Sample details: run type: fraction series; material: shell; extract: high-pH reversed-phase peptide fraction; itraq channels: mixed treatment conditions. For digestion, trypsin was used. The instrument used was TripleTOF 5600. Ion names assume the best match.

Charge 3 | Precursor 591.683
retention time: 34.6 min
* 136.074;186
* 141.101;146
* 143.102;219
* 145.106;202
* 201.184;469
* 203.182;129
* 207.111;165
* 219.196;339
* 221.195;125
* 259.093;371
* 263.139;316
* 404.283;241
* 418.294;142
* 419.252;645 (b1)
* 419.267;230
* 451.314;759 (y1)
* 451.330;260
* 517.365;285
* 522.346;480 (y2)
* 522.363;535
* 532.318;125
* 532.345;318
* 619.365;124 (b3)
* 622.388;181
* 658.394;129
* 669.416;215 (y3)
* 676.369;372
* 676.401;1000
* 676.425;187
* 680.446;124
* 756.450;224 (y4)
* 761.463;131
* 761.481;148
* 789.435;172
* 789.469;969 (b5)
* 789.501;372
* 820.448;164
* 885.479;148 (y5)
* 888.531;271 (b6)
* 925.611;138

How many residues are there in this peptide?
Residues: 11.

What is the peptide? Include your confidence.
[+304.2054]-NISGLVESFAK[+304.2054]
Estimated confidence: 99%